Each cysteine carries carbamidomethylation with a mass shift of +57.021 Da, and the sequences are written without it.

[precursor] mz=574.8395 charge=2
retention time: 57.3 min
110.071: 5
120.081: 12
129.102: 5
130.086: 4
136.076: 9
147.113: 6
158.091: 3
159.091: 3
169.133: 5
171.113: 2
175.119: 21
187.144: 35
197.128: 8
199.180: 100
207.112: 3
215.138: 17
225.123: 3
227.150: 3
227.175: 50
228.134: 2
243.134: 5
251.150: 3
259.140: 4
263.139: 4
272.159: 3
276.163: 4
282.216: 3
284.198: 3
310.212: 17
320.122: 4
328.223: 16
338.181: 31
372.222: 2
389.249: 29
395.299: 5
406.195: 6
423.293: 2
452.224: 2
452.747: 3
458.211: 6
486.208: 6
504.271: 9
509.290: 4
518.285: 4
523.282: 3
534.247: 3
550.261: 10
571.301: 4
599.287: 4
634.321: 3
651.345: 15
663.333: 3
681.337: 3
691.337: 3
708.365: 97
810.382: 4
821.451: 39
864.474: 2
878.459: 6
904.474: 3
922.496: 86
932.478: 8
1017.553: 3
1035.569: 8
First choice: LLTLGFDLTR (near certain)
PTMs: none
Elemental formula: C53H89N13O15
Cleavages seen: 9 of 9
Interpreted peaks: 120.08 (immonium F), 158.09 (y1-NH3), 171.11 (int(LG)), 175.12 (y1), 187.14 (int(LT-CO)), 197.13 (int(LT-H2O)), 199.18 (a2), 215.14 (int(LT)), 227.18 (b2), 259.14 (y2-NH3), 272.16 (int(TLG)), 276.16 (y2), 310.21 (b3-H2O), 320.12 (int(GFD)), 328.22 (b3), 372.22 (y3-NH3), 389.25 (y3), 423.29 (b4-H2O), 452.75 (y8-H2O²⁺), 504.27 (y4), 509.29 (y9-H2O²⁺), 518.29 (y9²⁺), 634.32 (y5-NH3), 651.35 (y5), 691.34 (y6-NH3), 708.37 (y6), 821.45 (y7), 904.47 (y8-H2O), 922.50 (y8), 1035.57 (y9)

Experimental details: The digest was prepared with trypsin. Spectra from Q Exactive, fragmentation method HCD.